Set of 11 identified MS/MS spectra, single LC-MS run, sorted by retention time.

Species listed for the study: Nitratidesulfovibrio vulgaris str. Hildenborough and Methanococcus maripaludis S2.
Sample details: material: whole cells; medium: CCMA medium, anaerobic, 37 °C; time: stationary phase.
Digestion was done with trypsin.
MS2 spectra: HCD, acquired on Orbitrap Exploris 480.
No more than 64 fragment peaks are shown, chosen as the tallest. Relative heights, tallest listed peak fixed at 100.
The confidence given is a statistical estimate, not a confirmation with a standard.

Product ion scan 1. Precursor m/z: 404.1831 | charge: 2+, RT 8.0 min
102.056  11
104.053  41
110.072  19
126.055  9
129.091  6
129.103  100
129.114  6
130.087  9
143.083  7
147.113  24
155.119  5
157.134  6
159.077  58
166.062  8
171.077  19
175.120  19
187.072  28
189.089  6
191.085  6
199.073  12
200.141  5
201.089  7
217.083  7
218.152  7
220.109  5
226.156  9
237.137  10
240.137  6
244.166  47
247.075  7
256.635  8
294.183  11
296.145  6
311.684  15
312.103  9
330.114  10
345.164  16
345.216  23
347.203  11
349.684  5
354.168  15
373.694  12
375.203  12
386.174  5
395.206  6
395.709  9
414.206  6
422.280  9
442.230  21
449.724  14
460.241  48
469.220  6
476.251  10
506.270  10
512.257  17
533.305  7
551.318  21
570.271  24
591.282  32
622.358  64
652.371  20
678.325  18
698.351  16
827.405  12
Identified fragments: 102.056 a1; 104.053 immonium M; 129.103 y1-H2O; 130.087 y1-NH3; 147.113 y1; 189.089 a2; 199.073 b2-H2O; 217.083 b2; 226.156 y2-H2O; 244.166 y2; 296.145 y5++; 330.114 b3-H2O; 345.216 y3; 442.230 y4-H2O; 460.241 y4; 591.282 y5
Candidate peptides:
#1 ESMDTPK - almost certain
Mods: none
Mass error: +4.5 ppm
Observed mass: 806.352 Da
Order not fixed by the main ion series: E1-S2

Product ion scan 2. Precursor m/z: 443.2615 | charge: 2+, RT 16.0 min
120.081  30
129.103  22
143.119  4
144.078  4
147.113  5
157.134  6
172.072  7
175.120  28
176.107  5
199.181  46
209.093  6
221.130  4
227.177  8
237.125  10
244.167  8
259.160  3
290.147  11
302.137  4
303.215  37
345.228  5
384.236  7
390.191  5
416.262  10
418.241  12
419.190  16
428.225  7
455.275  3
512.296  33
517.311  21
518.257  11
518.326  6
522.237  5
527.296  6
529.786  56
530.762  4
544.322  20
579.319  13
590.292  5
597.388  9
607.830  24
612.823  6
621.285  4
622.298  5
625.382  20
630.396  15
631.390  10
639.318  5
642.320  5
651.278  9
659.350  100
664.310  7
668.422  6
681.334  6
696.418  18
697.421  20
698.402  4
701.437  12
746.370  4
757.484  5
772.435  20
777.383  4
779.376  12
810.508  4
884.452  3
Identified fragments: 175.120 y1; 199.181 a2; 227.177 b2; 345.228 y3; 416.262 y4; 527.296 y5-NH3; 544.322 y5; 642.320 y6-NH3; 659.350 y6; 772.435 y7
Candidate peptides:
#1 LIDQAGLR - highly likely
Mods: none
Mass error: +0.5 ppm
Observed mass: 884.508 Da
Order not fixed by the main ion series: G6-L7
Probably co-isolated: RLNAGLAIVDKR, charge 3, m/z 442.61; its peaks: 303.215 y2; 384.236 b3; 418.241 y3; 455.275 b4; 512.296 b5; 517.311 y4; 625.382 b6; 630.396 y5; 696.418 b7; 701.437 y6

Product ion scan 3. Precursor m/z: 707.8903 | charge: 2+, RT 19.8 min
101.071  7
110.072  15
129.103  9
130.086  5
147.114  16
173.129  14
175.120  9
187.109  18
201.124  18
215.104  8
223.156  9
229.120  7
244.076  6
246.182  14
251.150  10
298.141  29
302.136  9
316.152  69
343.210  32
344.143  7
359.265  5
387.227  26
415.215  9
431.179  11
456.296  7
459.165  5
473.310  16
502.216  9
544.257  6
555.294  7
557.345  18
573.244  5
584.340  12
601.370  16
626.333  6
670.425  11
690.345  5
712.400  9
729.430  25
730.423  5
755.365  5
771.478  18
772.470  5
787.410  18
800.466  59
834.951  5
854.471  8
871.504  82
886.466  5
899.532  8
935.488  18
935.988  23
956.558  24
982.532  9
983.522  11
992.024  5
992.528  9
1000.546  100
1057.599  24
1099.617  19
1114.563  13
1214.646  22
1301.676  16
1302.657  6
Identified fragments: 101.071 immonium Q; 129.103 y1-H2O; 130.086 y1-NH3; 147.114 y1; 173.129 a2; 187.109 DV-CO internal; 201.124 b2; 215.104 DV internal; 229.120 VE internal; 246.182 y2; 298.141 b3-H2O; 302.136 SDV internal; 316.152 b3; 359.265 y3; 431.179 SDVE internal; 473.310 y4; 584.340 y5-NH3; 601.370 y5; 712.400 y6-NH3; 729.430 y6; 800.466 y7; 854.471 y8-NH3; 871.504 y8; 982.532 y9-H2O; 983.522 y9-NH3; 1000.546 y9; 1099.617 y10; 1214.646 y11; 1301.676 y12
Candidate peptides:
#1 LSDVEAAQQNIVK - highly likely
Mods: none
Mass error: +13.9 ppm
Observed mass: 1413.766 Da
Order not fixed by the main ion series: none

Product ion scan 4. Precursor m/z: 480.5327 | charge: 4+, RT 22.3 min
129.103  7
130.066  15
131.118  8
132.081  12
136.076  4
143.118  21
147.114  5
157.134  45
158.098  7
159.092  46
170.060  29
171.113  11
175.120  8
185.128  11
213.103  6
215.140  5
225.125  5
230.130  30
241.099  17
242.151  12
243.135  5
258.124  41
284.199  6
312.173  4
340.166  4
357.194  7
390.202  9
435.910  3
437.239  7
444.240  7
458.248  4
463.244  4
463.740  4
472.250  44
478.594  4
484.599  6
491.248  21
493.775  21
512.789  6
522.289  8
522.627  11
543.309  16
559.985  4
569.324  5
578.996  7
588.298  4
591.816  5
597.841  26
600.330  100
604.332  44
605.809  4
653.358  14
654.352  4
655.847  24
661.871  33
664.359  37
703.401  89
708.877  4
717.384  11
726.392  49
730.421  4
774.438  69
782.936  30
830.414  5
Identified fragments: 157.134 a2; 175.120 y1; 185.128 b2; 242.151 b3; 284.199 LGL internal; 484.599 y12+++; 512.789 y8++; 522.289 y13+++; 522.627 y13+++ isotope; 559.985 y14+++; 569.324 y9++; 578.996 y15+++; 597.841 y10++; 653.358 y11-NH3++; 661.871 y11++; 717.384 y12-H2O++; 726.392 y12++; 782.936 y13++
Candidate peptides:
#1 ALGLLEQGLGKEEIHRR - highly likely
Mods: none
Mass error: +14.0 ppm
Observed mass: 1918.102 Da
Order not fixed by the main ion series: A1-L2, G10-R16
Probably co-isolated: WAVLTNEK, charge 2, m/z 480.76; its peaks: 147.114 y1; 258.124 b2; 357.194 b3; 390.202 y3; 491.248 y4; 604.332 y5; 703.401 y6; 774.438 y7

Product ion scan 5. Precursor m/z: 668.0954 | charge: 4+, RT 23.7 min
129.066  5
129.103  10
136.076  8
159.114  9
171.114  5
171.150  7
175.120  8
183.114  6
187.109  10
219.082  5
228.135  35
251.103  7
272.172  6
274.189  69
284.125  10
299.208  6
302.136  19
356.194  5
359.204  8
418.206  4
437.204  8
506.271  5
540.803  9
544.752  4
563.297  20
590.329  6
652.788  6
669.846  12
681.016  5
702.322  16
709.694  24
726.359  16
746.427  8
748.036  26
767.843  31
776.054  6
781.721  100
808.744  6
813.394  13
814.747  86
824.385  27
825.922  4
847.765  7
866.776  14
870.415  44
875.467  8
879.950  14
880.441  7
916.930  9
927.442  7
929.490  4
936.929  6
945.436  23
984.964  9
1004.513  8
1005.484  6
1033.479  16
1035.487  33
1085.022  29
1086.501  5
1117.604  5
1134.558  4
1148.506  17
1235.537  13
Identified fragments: 129.066 b2; 175.120 y1; 228.135 b3; 274.189 y2; 540.803 y9++; 669.846 y11++; 709.694 y18+++; 748.036 y19+++; 781.721 y20+++; 814.747 y21+++; 847.765 y22+++; 866.776 y23+++
Candidate peptides:
#1 AGVVTDSSFRPVDEEGRVLHEDVR - highly likely
Mods: none
Mass error: +12.0 ppm
Observed mass: 2668.352 Da
Order not fixed by the main ion series: S7-D13, G16-D22
Probably co-isolated: VSDYGSYGFSPR, charge 2, m/z 667.81; its peaks: 187.109 b2; 272.172 y2; 302.136 b3; 359.204 y3; 506.271 y4; 563.297 y5; 726.359 y6; 813.394 y7; 870.415 y8; 1033.479 y9; 1148.506 y10; 1235.537 y11

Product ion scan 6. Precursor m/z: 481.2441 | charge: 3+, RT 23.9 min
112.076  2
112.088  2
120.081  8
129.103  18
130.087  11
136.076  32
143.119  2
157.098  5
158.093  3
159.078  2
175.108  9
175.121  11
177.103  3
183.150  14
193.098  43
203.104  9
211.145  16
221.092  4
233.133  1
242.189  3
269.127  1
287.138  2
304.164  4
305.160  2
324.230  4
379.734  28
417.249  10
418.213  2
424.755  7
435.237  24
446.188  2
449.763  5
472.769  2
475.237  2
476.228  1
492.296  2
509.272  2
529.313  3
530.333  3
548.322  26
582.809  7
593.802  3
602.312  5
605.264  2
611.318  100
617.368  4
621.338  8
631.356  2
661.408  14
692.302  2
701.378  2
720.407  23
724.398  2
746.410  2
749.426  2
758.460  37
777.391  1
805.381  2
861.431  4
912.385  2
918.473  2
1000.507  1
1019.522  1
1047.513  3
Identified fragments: 112.088 immonium R-NH3; 120.081 immonium F; 136.076 immonium Y; 158.093 y1-NH3; 175.121 y1; 193.098 a2; 221.092 b2; 287.138 y2-NH3; 304.164 y2; 417.249 y3; 475.237 p-H2O+++; 476.228 GFRD internal; 509.272 y8++; 530.333 y4; 582.809 y9++; 602.312 y10-H2O++; 611.318 y10++; 617.368 y5; 746.410 y6; 861.431 y7; 912.385 b8; 1000.507 y8-NH3
Candidate peptides:
#1 GYGFRDESLIER - almost certain
Mods: none
Mass error: +7.4 ppm
Observed mass: 1440.710 Da
Order not fixed by the main ion series: G1-Y2
Probably co-isolated: TTPLLPYR, charge 2, m/z 480.78; its peaks: 203.104 b2; 435.237 y3; 548.322 y4; 661.408 y5; 758.460 y6

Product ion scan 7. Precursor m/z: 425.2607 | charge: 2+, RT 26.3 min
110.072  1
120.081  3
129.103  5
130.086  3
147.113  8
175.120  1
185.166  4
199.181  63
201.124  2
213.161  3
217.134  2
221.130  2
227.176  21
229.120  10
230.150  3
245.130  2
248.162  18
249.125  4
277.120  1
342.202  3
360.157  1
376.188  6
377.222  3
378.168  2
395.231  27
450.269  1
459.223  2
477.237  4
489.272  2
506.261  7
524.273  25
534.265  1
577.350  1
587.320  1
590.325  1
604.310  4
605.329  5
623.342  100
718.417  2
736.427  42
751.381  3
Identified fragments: 120.081 immonium F; 129.103 y1-H2O; 130.086 y1-NH3; 147.113 y1; 185.166 LV-CO internal; 199.181 a2; 201.124 VE-CO internal; 213.161 LV internal; 221.130 FT-CO internal; 227.176 b2; 229.120 VE internal; 230.150 y2-H2O; 248.162 y2; 249.125 FT internal; 277.120 EF internal; 342.202 LVE internal; 360.157 EFT-H2O internal; 376.188 VEF internal; 377.222 y3-H2O; 378.168 EFT internal; 395.231 y3; 477.237 VEFT internal; 489.272 LVEF internal; 506.261 y4-H2O; 524.273 y4; 605.329 y5-H2O; 623.342 y5; 718.417 y6-H2O; 736.427 y6
Candidate peptides:
#1 LLVEFTK - almost certain
Mods: none
Mass error: +7.2 ppm
Observed mass: 848.507 Da
Order not fixed by the main ion series: none

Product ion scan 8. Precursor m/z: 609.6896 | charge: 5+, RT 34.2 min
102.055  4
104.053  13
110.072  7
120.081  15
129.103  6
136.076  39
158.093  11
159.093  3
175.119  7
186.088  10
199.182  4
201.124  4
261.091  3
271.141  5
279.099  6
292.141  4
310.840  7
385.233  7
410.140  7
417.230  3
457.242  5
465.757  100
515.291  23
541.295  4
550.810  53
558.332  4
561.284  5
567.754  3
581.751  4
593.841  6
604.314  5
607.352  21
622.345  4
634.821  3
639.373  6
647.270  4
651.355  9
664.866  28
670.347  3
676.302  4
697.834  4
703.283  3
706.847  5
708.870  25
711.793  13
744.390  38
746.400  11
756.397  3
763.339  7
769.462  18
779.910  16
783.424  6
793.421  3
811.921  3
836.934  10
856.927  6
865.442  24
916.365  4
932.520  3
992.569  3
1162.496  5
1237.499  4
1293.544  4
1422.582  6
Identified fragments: 102.055 immonium E; 104.053 immonium M; 110.072 immonium H; 120.081 immonium F; 136.076 immonium Y; 158.093 a2; 159.093 immonium W; 175.119 y1; 186.088 b2; 261.091 ME internal; 279.099 YD internal; 292.141 PGH internal; 310.840 y8+++; 410.140 MYD internal; 417.230 y7++; 457.242 y8-NH3++; 465.757 y8++; 515.291 y9++; 550.810 y10++; 581.751 b9++; 607.352 y11++; 622.345 y5-NH3; 639.373 y5; 647.270 b10++; 664.866 y12++; 703.283 b11-NH3++; 711.793 b11++; 746.400 y13++; 811.921 y14++; 916.365 b14++; 1162.496 b9; 1293.544 b10; 1422.582 b11
Candidate peptides:
#1 NADWNEREFMEMYDIAVPGHPNPRR - almost certain
Mods: none
Mass error: +9.8 ppm
Observed mass: 3043.412 Da
Order not fixed by the main ion series: N1-A2, D3-F9, G19-H20, P21-R24

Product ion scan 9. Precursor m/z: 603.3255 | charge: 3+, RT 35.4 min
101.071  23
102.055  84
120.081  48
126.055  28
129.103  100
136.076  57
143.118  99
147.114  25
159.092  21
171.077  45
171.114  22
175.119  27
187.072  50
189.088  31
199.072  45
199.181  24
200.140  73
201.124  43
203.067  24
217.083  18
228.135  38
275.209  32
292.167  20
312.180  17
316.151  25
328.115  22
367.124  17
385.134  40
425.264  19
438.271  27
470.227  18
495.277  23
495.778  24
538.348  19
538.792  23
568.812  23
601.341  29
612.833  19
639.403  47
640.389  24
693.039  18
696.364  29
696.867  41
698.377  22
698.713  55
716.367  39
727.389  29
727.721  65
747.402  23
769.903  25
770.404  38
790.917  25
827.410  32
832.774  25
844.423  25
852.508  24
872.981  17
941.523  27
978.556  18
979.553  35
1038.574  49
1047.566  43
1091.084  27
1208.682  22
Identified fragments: 102.055 immonium E; 159.092 immonium W; 175.119 y1; 200.140 a2; 228.135 b2; 312.180 y2; 425.264 y3; 538.348 y4; 639.403 y5; 790.917 y14++; 827.410 b8; 852.508 y7; 1038.574 y9; 1208.682 y11
Candidate peptides:
#1 NLDWAGLGENVTLIHR - almost certain
Mods: none
Mass error: +9.4 ppm
Observed mass: 1806.955 Da
Order not fixed by the main ion series: N1-L2, D3-A5, G6-L7, N10-V11

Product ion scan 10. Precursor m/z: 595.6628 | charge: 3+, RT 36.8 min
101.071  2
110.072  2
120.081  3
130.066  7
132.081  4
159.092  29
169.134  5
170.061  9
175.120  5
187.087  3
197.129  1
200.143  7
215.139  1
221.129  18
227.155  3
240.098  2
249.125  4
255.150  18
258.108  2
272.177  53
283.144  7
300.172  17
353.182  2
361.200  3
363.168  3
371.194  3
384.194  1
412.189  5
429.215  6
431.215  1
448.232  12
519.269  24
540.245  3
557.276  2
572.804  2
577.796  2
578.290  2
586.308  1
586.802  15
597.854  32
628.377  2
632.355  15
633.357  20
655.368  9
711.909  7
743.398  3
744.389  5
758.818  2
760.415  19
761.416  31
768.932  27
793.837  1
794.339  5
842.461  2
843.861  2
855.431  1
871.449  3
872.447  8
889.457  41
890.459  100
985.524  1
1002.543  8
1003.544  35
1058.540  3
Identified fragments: 120.081 immonium F; 175.120 y1; 221.129 a2; 249.125 b2; 255.150 y2-NH3; 363.168 b3; 597.854 y11++; 628.377 y6; 655.368 y12++; 711.909 y13++; 760.415 y14-NH3++; 768.932 y14++; 842.461 y15++
Candidate peptides:
#1 TFNIDPARIEAAITPR - almost certain
Mods: none
Mass error: +4.8 ppm
Observed mass: 1783.967 Da
Order not fixed by the main ion series: P6-E10, A11-P15
Probably co-isolated: WLEQLASWR, charge 2, m/z 594.82; its peaks: 300.172 b2; 361.200 y2; 429.215 b3; 448.232 y3; 519.269 y4; 557.276 b4; 632.355 y5; 889.457 y7; 1002.543 y8

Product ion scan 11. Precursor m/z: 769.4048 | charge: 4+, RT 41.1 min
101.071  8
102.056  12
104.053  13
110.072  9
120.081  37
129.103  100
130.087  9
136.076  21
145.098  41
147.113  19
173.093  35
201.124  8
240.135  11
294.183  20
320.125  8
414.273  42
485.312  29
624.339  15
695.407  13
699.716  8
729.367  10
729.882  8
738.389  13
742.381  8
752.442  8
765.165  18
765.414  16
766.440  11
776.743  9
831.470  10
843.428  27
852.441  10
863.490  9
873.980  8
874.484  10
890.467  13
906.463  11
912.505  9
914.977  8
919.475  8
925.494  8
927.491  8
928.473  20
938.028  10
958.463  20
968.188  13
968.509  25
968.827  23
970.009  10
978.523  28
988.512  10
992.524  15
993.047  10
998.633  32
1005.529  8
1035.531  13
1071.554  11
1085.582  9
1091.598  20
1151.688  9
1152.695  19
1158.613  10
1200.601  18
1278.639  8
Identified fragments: 102.056 immonium E; 104.053 immonium M; 120.081 immonium F; 129.103 y1-H2O; 130.087 y1-NH3; 136.076 immonium Y; 145.098 a2; 147.113 y1; 173.093 b2; 766.440 y14++; 906.463 b8; 912.505 y16++; 970.009 y17++; 988.512 b9-NH3; 998.633 y10; 1005.529 b9; 1035.531 y18++; 1158.613 y20++
Candidate peptides:
#1 TAEEVTKFVMDYEEFEKPVTAATVLVK - highly likely
Mods: none
Mass error: +10.8 ppm
Observed mass: 3073.590 Da
Order not fixed by the main ion series: T1-A2, E3-K7, Y12-E13, E14-K17, P18-V26
Probably co-isolated: AGRIENTSELEKELDGLKIDDVEIIFK, charge 4, m/z 769.41; its peaks: 294.183 y2; 863.490 y7; 958.463 b9; 978.523 y8; 1071.554 b10; 1091.598 y9